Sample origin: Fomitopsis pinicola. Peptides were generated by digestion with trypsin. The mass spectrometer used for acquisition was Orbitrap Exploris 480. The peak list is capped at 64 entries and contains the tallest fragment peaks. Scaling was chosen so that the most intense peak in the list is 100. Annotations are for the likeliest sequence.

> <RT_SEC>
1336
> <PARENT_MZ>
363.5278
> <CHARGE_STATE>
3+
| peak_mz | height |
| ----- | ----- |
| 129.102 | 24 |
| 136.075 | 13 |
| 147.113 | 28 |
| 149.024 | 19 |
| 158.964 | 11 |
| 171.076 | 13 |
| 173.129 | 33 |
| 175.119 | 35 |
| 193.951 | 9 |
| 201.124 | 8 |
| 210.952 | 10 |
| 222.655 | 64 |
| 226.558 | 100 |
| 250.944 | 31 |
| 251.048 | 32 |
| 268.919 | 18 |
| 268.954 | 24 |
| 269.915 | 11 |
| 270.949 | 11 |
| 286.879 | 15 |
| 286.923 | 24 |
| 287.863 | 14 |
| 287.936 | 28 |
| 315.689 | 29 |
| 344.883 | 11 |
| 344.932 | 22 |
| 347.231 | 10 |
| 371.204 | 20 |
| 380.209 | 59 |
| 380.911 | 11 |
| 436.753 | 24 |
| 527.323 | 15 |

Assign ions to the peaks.
y1: 175.119
y3++: 222.655
y5++: 315.689
y6-H2O++: 371.204
y6++: 380.209
y7++: 436.753

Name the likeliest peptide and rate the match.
{"ESIEADIRR": 0.98}

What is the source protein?
Valosin-containing protein (DAEQUDRAFT_710498, A0A165QCI0, Daedalea quercina), residues 712 to 720; the same sequence is also encoded elsewhere (other genes: 1).

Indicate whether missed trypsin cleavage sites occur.
1, C-terminal to R8.

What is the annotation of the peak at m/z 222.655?
The peak at m/z 222.655 is the ion y3++, which here means the last 3 residues (IRR), charge 2+.